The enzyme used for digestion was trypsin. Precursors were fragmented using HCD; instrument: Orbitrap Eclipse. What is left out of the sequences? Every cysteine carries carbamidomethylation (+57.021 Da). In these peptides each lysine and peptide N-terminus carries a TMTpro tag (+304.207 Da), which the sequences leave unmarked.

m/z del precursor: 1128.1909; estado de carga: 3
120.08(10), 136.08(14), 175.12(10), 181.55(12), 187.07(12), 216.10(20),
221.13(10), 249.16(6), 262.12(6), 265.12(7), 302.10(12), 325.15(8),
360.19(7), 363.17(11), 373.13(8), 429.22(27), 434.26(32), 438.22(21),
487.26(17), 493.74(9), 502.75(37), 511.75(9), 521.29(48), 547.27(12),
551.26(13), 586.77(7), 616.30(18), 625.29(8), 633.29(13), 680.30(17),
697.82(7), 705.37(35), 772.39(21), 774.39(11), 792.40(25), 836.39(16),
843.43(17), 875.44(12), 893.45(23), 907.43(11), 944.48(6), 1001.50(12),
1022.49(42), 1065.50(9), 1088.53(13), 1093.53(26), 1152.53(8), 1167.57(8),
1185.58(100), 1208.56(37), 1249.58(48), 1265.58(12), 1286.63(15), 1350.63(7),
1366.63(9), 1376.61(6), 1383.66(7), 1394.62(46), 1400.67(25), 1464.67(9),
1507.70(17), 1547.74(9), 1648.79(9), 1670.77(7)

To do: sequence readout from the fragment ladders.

The neutral mass is 3381.551 Da for the 3+ precursor at m/z 1128.1909.

Take water plus a proton (19.018) as the start and read the y series from the C-terminus:
y1 175.12: +156.10 = R
y(n) 551.26: +376.14 = a gap, not read here
y(n) 680.30: +129.04 = E
y(n) 836.39: +156.09 = a gap that may be R, or G + V (this step gives no order)
y(n) 907.43: +71.04 = A
y(n) 1065.50: +158.07 = a gap that may be A + S, or G + T (this step gives no order)
y(n) 1152.53: +87.03 = S
y(n) 1249.58: +97.05 = P
y(n) 1350.63: +101.05 = T
y(n) 1464.67: +114.04 = N
Step from the final y ion to the whole peptide (MH+): 1917.89 = a gap, not read here

b ladder as read from the N-terminus, with a proton (1.007) as the base:
b1 434.26: +433.25 = E with the terminal +304.21
b2 521.29: +87.03 = S
b4 705.37: +184.08 = a gap that may be P + S (this step gives no order)
b5 792.40: +87.03 = S
b6 893.45: +101.05 = T
b7 1022.49: +129.04 = E
b8 1093.53: +71.04 = A
b9 1208.56: +115.03 = D
b10 1265.58: +57.02 = G
b11 1394.62: +129.04 = E
b12 1507.70: +113.08 = L/I
b13 1670.77: +163.07 = Y

Across the two ladders, b 1670.77 to the complement of y 1464.67: 248.13 = a gap that may be F + T (this step gives no order)

Combined: ES[gap 184.08]STEADGELY[gap 248.13]NTPS[gap 158.07]A[gap 156.09]E[gap 376.14]R. These steps give only the mass of each gap. Mass does not tell L from I, so L stands for either.

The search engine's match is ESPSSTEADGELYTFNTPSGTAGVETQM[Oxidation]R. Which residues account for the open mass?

Gap 184.08 -> PS (184.085)
Gap 248.13 -> TF (248.116)
Gap 158.07 -> GT (158.069)
Gap 156.09 -> GV (156.090)
Gap 376.14 -> TQM[Oxidation] (376.142)
The whole peptide comes to 3381.548 Da, against 3381.551 measured.

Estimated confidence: 99%
Annotated peaks:
120.08	imm(F)
136.08	imm(Y)
175.12	y1
187.07	internal AD
216.10	internal NT
262.12	internal FN
265.12	internal YT
302.10	internal DGE
363.17	internal TFN
373.13	internal EADG
434.26	b1
487.26	y4-64
521.29	b2
551.26	y4
616.30	y5-64
625.29	y12^2
680.30	y5
705.37	b4
772.39	y7-64
774.39	b5-18
792.40	b5
836.39	y7
843.43	y8-64
875.44	b6-18
893.45	b6
907.43	y8
944.48	y9-64
1001.50	y10-64
1022.49	b7
1065.50	y10
1088.53	y11-64
1093.53	b8
1152.53	y11
1185.58	y12-64
1208.56	b9
1249.58	y12
1265.58	b10
1286.63	y13-64
1350.63	y13
1366.63	a11
1376.61	b11-18
1394.62	b11
1400.67	y14-64
1464.67	y14
1507.70	b12
1547.74	y15-64
1648.79	y16-64
1670.77	b13